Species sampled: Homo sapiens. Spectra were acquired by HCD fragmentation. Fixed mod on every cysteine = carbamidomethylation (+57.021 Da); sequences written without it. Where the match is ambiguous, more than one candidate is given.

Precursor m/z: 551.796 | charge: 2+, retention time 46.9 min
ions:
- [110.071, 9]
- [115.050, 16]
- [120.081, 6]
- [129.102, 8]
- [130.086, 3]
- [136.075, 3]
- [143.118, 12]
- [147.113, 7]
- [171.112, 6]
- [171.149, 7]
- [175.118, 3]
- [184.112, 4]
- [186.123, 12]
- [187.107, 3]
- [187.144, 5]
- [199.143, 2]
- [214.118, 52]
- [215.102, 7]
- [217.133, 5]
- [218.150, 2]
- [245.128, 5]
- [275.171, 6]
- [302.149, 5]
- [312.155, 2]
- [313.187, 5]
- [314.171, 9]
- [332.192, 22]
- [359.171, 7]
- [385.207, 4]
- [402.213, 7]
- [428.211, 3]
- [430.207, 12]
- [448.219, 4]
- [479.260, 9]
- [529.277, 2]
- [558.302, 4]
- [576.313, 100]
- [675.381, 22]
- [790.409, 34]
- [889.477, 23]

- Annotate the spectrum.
  147.113 (y(1)), 218.150 (y(2)), 275.171 (y(3)), 332.192 (y(4)), 479.260 (y(5)), 576.313 (y(6)), 675.381 (y(7)), 790.409 (y(8)), 889.477 (y(9)), 115.050 (b(1)), 214.118 (b(2)), 313.187 (b(3)), 428.211 (b(4)), 129.102 (y(1)-H2O), 130.086 (y(1)-NH3), 186.123 (a(2)), 171.149 (internal VV-CO), 187.107 (internal VD-CO), 199.143 (internal VV), 215.102 (internal VD), 217.133 (internal PF-CO), 245.128 (internal PF), 302.149 (internal PFG), 312.155 (internal DVP), 314.171 (internal VVD), 359.171 (internal PFGG), 430.207 (internal PFGGA), 120.081 (imm(F))

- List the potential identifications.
  1) (carb)-AVVDVPFGGAK, 0.99